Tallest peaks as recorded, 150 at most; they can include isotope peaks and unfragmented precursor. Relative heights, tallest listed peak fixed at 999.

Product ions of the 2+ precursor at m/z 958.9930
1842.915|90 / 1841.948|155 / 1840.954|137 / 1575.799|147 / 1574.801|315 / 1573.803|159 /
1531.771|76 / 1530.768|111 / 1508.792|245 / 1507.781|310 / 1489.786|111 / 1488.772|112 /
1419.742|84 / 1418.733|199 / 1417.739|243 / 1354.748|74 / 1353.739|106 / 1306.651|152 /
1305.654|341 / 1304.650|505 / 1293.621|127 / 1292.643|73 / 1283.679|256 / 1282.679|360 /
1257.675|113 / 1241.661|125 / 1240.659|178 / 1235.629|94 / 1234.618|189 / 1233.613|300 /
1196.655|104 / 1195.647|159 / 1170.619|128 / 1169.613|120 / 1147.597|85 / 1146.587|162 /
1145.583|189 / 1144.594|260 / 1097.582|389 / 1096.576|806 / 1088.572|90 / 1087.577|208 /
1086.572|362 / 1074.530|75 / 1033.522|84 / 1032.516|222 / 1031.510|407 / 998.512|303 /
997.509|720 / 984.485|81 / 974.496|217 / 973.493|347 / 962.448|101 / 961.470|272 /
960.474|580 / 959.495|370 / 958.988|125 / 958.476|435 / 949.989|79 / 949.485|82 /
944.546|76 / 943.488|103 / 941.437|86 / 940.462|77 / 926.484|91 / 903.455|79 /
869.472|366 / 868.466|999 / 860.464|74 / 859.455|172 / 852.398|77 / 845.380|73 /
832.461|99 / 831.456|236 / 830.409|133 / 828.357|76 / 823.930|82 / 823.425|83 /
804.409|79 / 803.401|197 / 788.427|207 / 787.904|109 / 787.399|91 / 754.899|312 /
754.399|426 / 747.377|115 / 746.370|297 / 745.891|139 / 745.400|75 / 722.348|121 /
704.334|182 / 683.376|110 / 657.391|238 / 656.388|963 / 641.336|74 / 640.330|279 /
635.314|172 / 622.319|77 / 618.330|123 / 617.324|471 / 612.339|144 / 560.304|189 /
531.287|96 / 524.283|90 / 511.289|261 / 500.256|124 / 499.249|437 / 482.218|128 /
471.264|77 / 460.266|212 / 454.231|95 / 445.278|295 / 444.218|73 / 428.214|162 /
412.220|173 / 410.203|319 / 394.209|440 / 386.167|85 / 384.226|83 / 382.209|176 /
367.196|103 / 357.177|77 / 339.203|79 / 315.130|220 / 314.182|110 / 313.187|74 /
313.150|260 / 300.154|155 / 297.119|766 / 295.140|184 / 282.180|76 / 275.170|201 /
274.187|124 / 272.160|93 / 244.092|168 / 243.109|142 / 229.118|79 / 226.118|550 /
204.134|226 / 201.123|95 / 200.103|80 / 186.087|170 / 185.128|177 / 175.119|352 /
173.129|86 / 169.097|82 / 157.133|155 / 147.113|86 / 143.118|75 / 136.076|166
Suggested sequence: [Gln->pyro-Glu]-QGQLPQSVVEPDPVWVR (confidence 0.99)
Molecular formula: C87H133N23O26; Calculated mass: 1915.9792 Da; Precursor error: -4.0 ppm; Matched intensity: 40%; Precursor neutral mass: 1915.971 Da; Order not fixed by the main ion series: Q1-Q3, P5-Q6, P11-D12, P13-V14
Fragment matches: 175.119 y1; 274.187 y2; 460.266 y3; 656.388 y5; 868.466 y7; 997.509 y8; 1096.576 y9; 1195.647 y10; 1282.679 y11; 1507.781 y13; 754.399 y13^2+; 297.119 b3; 410.203 b4; 635.314 b6; 722.348 b7; 745.400 y13-18^2+; 745.891 y13-17^2+; 704.334 b7-18; 803.401 b8-18; 903.455 b9-17; 1031.510 b10-18; 382.209 a4; 295.140 int(PQS-18); 313.150 int(PQS); 339.203 int(QLP); 412.220 int(PQSV); 511.289 int(PQSVV); 640.330 int(PQSVVE); 641.336 int(PQSVVE) 13C; 657.391 y5 13C; 754.899 y13^2+ 13C; 804.409 b8-18 13C; 869.472 y7 13C; 998.512 y8 13C; 1032.516 b10-18 13C; 1033.522 b10-18 13C2; 1097.582 y9 13C; 1196.655 y10 13C; 1283.679 y11 13C; 1508.792 y13 13C

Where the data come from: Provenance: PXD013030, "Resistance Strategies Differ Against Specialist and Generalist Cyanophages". The sample: organism: Synechococcus; treatment: uninfected. The peptides come from proteins digested with trypsin. The mass spectrometer used was Q Exactive, with HCD as the fragmentation method.